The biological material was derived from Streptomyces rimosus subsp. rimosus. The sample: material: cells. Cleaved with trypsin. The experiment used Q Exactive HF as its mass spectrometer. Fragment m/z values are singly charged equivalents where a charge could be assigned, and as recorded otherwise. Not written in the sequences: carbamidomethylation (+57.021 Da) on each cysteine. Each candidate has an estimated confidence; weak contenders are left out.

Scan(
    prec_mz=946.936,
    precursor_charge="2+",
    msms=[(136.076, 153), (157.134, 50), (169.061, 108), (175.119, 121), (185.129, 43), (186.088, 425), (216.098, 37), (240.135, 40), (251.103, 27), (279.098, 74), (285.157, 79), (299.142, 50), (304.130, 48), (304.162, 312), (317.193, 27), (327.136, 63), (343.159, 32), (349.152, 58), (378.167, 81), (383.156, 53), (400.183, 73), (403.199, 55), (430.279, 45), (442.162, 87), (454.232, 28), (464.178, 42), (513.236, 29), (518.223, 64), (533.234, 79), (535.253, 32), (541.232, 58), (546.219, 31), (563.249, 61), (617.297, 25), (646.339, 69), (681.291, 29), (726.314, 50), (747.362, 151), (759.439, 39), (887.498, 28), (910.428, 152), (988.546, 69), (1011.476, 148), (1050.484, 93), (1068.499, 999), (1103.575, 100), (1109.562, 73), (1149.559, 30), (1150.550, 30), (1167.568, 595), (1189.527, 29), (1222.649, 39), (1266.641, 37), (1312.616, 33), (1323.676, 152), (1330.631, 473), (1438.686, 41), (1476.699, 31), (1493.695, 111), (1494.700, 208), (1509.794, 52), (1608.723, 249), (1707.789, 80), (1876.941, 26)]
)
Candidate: GQVDYYVGTYTINDER - 0.99
Mods: none
Elemental formula: C83H121N21O30
Share of listed intensity explained: 76%
Backbone bonds with an ion: 12 of 15
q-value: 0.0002
Source protein: ABC transporter glutamine-binding protein GlnH (glnH3, A0ABY3Z228)
Precursor neutral mass: 1891.857 Da
Order not shown by the fragments: G1-Q2, T11-I12, N13-D14
Fragment assignments: imm. Y = 136.076 | b(2)-NH3 = 169.061 | y(1) = 175.119 | b(2) = 186.088 | internal DY-CO = 251.103 | internal DY = 279.098 | b(3) = 285.157 | internal YY-CO = 299.142 | y(2) = 304.162 | internal YY = 327.136 | internal VDY = 378.167 | b(4)-NH3 = 383.156 | b(4) = 400.183 | internal DYY = 442.162 | y(4) = 533.234 | a(5) = 535.253 | internal VDYY = 541.232 | b(5)-NH3 = 546.219 | b(5) = 563.249 | b(6) = 726.314 | y(6) = 747.362 | y(7) = 910.428 | y(8) = 1011.476 | y(9)-H2O = 1050.484 | y(9) = 1068.499 | y(10)-H2O = 1149.559 | y(10)-NH3 = 1150.550 | y(10) = 1167.568 | y(11)-H2O = 1312.616 | y(11) = 1330.631 | y(12) = 1493.695 | y(13) = 1608.723 | y(14) = 1707.789